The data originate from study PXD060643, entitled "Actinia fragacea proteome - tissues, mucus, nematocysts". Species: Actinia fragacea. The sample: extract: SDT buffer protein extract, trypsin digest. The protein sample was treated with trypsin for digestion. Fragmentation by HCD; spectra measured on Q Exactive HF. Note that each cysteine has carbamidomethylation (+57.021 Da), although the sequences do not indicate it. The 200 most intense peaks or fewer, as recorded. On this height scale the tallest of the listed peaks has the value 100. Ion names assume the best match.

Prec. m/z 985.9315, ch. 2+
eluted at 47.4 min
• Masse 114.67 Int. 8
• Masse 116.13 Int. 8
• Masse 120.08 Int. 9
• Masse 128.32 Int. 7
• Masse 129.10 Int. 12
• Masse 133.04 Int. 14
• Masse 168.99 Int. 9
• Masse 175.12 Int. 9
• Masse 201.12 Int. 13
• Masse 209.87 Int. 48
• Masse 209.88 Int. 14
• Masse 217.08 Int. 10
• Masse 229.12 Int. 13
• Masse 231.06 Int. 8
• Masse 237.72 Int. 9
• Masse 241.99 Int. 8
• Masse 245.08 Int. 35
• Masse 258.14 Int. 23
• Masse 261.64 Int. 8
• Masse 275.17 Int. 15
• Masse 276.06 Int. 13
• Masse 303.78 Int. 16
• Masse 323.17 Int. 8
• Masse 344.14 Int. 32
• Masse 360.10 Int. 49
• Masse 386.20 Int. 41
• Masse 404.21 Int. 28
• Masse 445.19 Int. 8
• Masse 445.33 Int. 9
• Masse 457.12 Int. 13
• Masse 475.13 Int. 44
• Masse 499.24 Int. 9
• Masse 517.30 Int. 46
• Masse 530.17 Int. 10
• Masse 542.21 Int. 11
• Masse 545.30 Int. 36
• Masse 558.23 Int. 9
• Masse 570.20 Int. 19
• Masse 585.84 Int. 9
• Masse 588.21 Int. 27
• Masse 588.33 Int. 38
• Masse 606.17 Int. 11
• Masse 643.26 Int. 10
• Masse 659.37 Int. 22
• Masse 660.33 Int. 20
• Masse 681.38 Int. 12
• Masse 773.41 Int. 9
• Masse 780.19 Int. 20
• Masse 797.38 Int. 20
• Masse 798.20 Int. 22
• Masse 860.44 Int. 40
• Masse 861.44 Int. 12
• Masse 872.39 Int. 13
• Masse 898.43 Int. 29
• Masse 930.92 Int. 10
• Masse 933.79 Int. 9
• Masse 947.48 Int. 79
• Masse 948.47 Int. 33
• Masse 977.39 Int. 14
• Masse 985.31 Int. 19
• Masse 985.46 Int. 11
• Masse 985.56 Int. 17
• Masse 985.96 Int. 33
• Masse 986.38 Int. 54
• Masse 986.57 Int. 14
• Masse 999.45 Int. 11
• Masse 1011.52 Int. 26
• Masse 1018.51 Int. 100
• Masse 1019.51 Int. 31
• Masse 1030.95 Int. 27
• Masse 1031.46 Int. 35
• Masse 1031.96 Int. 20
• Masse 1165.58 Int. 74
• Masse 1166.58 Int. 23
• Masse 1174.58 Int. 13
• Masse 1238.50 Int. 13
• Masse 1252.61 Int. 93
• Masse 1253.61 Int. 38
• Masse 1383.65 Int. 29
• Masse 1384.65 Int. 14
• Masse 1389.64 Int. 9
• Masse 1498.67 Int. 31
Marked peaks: [(120.08, "immonium F"), (129.10, "y1-H2O"), (201.12, "a2"), (217.08, "internal-DE-CO"), (229.12, "b2"), (231.06, "internal-DD"), (245.08, "internal-DE"), (258.14, "y2-NH3"), (275.17, "y2"), (344.14, "b3"), (360.10, "internal-DDE"), (386.20, "y3-H2O"), (404.21, "y3"), (475.13, "internal-DDED"), (517.30, "y4"), (570.20, "b5-H2O"), (588.21, "b5"), (588.33, "y5"), (659.37, "y6"), (773.41, "y7"), (860.44, "y8"), (861.44, "y8 isotope"), (947.48, "y9"), (948.47, "y9 isotope"), (1018.51, "y10"), (1019.51, "y10 isotope"), (1165.58, "y11"), (1166.58, "y11 isotope"), (1252.61, "y12"), (1253.61, "y12 isotope"), (1383.65, "y13"), (1384.65, "y13 isotope"), (1498.67, "y14")]
First choice: IDDEDMSFASSNAALEQK
Posterior probability: 0.99
Other possibilities: n/a
Modifications: none
Molecular formula: C81H127N21O34S
Mass error: -4.6 ppm
Matched intensity: 58%
From protein: Uncharacterized protein LOC116287130 isoform X1 (LOC116287130, A0A6P8HAV6)
Protein positions: 790-807